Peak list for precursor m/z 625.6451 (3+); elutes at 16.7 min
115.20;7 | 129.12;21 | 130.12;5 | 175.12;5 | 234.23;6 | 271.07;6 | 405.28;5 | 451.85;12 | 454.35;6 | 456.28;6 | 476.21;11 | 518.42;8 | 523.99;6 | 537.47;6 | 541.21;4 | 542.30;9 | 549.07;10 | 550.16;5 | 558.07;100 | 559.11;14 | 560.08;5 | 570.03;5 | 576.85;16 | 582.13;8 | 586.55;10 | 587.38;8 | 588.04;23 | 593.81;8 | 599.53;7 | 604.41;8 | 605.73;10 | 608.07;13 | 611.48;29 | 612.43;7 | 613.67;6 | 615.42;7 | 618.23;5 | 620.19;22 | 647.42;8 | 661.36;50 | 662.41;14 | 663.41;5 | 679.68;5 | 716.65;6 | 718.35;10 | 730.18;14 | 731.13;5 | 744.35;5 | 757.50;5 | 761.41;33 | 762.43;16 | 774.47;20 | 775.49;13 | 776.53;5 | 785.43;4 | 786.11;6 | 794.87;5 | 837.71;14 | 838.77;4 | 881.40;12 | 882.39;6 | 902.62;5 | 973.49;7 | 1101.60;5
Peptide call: [Carbamyl]-ASSQTKDPDKIGQAGNSK - 80%; else none of these - 20%
Assignments: [(115.20, "b1"), (129.12, "y1-H2O"), (234.23, "y2"), (271.07, "b3-H2O"), (405.28, "y4"), (451.85, "y9^2+"), (476.21, "y5"), (518.42, "b5"), (542.30, "b10-H2O^2+ or b16-H2O^3+"), (549.07, "y11-H2O^2+"), (558.07, "y11^2+"), (588.04, "y17^3+"), (604.41, "y6"), (608.07, "b11^2+"), (615.42, "y12^2+"), (661.36, "y7"), (662.41, "y7 M+1"), (679.68, "y13^2+"), (730.18, "y14^2+"), (744.35, "b7-NH3"), (757.50, "y8-NH3"), (761.41, "b7"), (762.43, "b7 M+1"), (774.47, "y8"), (775.49, "y8 M+1"), (837.71, "y16^2+"), (881.40, "y17^2+"), (902.62, "y9"), (973.49, "b9"), (1101.60, "b10")]

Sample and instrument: The sample is from Methylorubrum extorquens PA1. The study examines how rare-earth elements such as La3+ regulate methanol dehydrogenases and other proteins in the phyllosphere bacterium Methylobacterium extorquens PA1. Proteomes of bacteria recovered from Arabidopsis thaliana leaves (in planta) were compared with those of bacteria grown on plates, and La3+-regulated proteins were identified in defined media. Sample details: strain: PA1; material: bacterial cells; setting: in planta (Arabidopsis thaliana phyllosphere). For digestion, trypsin was used. MS2 spectra: HCD, acquired on Orbitrap Fusion. Fragment masses are of low resolution, good to about 0.5 m/z.